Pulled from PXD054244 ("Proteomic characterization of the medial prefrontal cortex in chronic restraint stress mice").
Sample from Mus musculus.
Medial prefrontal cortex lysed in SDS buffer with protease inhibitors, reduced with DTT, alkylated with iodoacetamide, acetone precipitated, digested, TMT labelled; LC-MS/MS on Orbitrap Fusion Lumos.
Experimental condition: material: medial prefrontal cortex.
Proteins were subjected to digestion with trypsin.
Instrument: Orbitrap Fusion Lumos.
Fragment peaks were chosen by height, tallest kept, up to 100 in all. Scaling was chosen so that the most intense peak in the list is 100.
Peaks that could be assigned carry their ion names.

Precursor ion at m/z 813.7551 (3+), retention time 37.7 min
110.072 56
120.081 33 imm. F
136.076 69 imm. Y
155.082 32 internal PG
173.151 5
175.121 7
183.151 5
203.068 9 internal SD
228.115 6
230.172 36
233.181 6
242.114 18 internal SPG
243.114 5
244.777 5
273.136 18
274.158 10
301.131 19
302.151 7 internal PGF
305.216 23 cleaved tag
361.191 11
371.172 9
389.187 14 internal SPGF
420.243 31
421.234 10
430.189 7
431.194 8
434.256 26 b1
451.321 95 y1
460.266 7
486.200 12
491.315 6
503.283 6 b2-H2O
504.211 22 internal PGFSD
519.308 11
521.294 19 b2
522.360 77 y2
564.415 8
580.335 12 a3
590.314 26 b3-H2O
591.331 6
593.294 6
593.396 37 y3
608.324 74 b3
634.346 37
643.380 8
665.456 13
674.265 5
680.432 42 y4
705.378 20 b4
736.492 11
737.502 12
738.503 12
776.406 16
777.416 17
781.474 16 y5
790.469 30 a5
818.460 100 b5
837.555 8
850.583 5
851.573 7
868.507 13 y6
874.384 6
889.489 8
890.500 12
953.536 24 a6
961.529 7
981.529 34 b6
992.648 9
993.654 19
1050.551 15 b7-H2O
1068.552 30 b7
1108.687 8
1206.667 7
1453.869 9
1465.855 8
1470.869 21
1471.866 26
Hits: {"[TMTpro]-ESSPLYSPGFSDSTSAAK[TMTpro]": "90%"}
Mods: a TMTpro tag on the N-terminus and a TMTpro tag on K18
Chemical formula: C95[13C]14H169N21[15N]4O37
Explained intensity: 61%
Species: Mus musculus
Precursor neutral mass: 2438.243 Da
Residues whose order the peaks leave open: P8-D12